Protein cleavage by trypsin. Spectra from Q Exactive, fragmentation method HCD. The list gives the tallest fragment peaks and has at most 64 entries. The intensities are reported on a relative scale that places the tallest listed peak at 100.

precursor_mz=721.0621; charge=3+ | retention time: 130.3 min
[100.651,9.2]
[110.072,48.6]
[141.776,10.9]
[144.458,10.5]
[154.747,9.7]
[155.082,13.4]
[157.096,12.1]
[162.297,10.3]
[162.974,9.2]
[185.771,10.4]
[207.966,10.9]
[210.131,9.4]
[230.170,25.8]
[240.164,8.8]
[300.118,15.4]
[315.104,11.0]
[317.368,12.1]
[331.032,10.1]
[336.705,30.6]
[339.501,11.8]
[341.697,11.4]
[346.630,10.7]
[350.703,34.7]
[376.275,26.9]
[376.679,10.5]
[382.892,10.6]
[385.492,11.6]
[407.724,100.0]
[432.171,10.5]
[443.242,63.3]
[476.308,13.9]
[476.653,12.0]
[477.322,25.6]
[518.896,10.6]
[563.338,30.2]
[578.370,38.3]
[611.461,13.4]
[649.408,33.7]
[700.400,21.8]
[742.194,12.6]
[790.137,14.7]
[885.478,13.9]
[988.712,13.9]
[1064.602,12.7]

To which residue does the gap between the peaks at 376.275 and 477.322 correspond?
The difference is 101.047, which corresponds to threonine (T), residue mass 101.048.

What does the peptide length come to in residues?
Residues: 17.

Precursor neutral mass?
Result 2160.164 Da; calc: (m/z − 1.00728) × 3.

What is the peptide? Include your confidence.
1. (tmt)-VFSHNAVGPSDTAATTK(tmt) - very strong

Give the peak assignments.
ion	m/z
imm H	110.072
int. GP	155.082
int. VG	157.096
intact tag	230.170
int. PSD	300.118
b_4-H2O++	341.697
b_4++	350.703
y_1	376.275
b_5++	407.724
b_6++	443.242
b_2	476.308
y_2	477.322
b_3	563.338
y_3	578.370
y_4	649.408
b_4	700.400
b_6	885.478

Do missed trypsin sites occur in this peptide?
No site was missed.

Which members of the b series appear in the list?
b2, b3, b4, b5 and b6.